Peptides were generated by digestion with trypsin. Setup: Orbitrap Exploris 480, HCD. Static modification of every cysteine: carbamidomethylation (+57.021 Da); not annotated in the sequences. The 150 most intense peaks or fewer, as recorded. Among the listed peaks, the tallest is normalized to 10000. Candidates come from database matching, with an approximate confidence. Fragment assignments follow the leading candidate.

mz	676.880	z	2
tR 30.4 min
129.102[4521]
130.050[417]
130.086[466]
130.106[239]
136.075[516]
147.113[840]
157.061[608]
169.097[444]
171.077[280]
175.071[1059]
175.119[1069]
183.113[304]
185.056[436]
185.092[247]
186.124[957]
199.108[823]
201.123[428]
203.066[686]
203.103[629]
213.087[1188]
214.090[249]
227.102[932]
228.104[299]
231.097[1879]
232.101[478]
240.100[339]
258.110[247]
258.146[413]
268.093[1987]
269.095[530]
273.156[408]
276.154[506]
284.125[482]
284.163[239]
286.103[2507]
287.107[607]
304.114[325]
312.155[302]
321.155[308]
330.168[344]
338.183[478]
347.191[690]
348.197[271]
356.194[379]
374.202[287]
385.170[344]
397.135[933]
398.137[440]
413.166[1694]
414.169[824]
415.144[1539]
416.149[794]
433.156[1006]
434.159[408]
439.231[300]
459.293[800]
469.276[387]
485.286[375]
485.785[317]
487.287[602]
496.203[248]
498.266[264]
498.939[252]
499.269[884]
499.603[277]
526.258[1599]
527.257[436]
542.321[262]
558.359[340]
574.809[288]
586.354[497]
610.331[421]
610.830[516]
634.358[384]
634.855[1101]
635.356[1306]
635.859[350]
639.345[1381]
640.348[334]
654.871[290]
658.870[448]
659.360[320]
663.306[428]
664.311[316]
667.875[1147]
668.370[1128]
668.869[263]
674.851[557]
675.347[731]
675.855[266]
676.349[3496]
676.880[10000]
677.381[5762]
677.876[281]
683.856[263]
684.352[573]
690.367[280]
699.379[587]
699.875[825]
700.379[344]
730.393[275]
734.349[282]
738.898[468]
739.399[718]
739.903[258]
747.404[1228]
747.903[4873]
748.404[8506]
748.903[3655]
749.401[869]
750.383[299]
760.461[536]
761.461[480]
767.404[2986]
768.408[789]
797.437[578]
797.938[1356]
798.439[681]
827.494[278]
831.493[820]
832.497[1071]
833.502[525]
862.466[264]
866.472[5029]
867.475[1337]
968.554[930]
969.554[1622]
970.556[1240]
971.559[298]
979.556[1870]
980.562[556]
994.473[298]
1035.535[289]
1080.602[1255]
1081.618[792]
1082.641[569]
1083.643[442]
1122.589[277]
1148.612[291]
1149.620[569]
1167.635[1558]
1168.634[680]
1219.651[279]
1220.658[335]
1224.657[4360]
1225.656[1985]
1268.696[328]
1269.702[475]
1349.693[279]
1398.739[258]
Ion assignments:
676.880 → p++
677.381 → p++ isotope
866.472 → y7+
1224.657 → y11+
767.404 → y6+
1225.656 → y11+ isotope
979.556 → y8+
526.258 → y4+
1167.635 → y10+
639.345 → y5+
867.475 → y7+ isotope
1080.602 → y9+
667.875 → p-H2O++
175.119 → y1+
186.124 → b2+
459.293 → a5+
768.408 → y6+ isotope
1168.634 → y10+ isotope
487.287 → b5+
1149.620 → y10-H2O+
980.562 → y8+ isotope
136.075 → imm. Y
586.354 → b6+
338.183 → y2+
169.097 → b2-NH3+
527.257 → y4+ isotope
273.156 → b3+
469.276 → b5-H2O+
356.194 → b4-H2O+
558.359 → a6+
640.348 → y5+ isotope
321.155 → y2-NH3+
439.231 → y3+
750.383 → y6-NH3+
374.202 → b4+
827.494 → b8+
Best candidate: KGSTIVQLSTYR
ID confidence: very strong, 99%
Other possibilities: none
Intensity explained: 37%
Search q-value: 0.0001